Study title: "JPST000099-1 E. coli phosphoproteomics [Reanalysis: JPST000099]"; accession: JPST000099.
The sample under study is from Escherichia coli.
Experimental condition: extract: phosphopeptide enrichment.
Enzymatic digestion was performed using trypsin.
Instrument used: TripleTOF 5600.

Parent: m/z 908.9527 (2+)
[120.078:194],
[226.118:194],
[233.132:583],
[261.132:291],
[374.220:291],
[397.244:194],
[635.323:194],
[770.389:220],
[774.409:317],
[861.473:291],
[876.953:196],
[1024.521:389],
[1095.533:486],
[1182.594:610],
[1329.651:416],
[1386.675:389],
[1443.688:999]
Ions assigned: 120.078 is Imm-F, 233.132 is a(2), 261.132 is b(2), 635.323 is b(6), 770.389 is y(15)-NH3++, 774.409 is y(7), 876.953 is precursor-CH4SO++, 1024.521 is y(9), 1095.533 is y(10), 1182.594 is y(11), 1329.651 is y(12), 1386.675 is y(13), 1443.688 is y(14)
Ranked matches:
1. M[Oxidation]IIGGFSAYSGVVDWAK (99%)
Modified residues: oxidation on M1
Elemental formula: C84H125N19O24S
Calculated monoisotopic mass: 1815.8866 Da
Share of listed intensity explained: 84%
Bonds covered: 8 of 16
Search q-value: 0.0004
Source protein: Serine hydroxymethyltransferase (glyA, Q8XA55)
Location: 169-185
Species: Escherichia coli
Order taken from the database: M1-I2, Y9-S10, G11-K17